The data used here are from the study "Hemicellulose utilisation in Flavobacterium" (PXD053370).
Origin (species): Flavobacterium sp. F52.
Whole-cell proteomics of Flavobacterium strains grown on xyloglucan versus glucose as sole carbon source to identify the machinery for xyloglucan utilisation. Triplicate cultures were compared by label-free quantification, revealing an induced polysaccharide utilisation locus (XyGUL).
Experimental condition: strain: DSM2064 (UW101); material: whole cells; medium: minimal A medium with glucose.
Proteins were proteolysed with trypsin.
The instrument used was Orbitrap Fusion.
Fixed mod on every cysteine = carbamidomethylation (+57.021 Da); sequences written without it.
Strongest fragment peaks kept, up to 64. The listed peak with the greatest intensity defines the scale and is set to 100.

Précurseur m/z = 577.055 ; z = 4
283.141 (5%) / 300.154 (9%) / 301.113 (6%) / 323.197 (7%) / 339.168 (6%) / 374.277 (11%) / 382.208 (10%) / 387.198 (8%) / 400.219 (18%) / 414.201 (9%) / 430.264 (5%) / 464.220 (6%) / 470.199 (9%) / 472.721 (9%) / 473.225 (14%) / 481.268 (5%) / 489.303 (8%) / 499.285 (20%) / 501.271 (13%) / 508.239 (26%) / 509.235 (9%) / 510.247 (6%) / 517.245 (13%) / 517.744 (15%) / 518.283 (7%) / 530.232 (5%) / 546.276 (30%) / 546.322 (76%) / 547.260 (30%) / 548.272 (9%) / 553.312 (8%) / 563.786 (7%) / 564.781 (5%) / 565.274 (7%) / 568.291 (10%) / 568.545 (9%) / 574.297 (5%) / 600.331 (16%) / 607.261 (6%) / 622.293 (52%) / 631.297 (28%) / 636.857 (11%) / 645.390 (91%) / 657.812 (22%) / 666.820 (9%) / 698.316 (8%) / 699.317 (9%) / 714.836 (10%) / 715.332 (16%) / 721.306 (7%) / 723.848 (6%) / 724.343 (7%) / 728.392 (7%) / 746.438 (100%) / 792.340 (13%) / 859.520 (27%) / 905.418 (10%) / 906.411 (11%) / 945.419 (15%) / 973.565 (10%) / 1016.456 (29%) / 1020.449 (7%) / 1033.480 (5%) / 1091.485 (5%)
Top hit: QLNAHPWDALDANLTVGDKVK [90%]
Monoisotopic mass: 2304.1862 Da; Bonds covered: 9 of 20; Neutral mass: 2304.191 Da
Explained peaks: 374.277 is y3 | 489.303 is y4 | 546.322 is y5 | 645.390 is y6 | 323.197 is y6++ | 746.438 is y7 | 859.520 is y8 | 430.264 is y8++ | 973.565 is y9 | 636.857 is y12++ | 1033.480 is b9 | 517.245 is b9++ | 631.297 is b11++ | 666.820 is b12++ | 723.848 is b13++ | 339.168 is b3-NH3 | 546.276 is b5-H2O | 547.260 is b5-NH3 | 945.419 is b8-NH3 | 472.721 is b8-H2O++ | 1016.456 is b9-NH3 | 508.239 is b9-H2O++ | 564.781 is b10-H2O++ | 565.274 is b10-NH3++ | 622.293 is b11-H2O++ | 657.812 is b12-H2O++ | 714.836 is b13-H2O++ | 715.332 is b13-NH3++ | 300.154 is internal DAL | 301.113 is internal DAN | 400.219 is internal ANLT | 470.199 is internal PWDA | 698.316 is internal PWDALD | 517.744 is b9++ iso1 | 724.343 is b13++ iso1